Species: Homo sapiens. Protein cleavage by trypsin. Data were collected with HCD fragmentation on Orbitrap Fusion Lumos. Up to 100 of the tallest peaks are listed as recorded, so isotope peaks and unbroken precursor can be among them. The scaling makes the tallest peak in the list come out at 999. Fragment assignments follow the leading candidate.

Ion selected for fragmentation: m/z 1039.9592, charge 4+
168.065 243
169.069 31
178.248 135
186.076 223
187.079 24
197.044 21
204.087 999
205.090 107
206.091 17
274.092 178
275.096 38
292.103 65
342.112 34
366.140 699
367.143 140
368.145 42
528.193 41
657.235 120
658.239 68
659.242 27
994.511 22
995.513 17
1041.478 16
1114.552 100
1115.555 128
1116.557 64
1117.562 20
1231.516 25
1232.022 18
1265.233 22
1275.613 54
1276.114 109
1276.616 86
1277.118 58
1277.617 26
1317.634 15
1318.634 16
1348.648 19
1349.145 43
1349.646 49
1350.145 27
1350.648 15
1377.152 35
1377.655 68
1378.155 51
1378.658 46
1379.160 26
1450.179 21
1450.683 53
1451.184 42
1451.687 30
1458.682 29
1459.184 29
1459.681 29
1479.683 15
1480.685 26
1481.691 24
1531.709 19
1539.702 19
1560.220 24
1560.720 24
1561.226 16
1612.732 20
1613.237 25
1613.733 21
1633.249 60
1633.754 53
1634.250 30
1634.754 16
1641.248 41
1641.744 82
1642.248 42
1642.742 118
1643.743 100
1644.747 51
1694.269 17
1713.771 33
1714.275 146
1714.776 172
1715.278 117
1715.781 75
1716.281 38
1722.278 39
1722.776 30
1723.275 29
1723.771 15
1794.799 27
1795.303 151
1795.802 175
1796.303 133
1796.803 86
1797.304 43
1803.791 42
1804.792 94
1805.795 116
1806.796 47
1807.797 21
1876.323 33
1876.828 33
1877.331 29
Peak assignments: none made
Best candidate: unknown
Observed mass: 4155.808 Da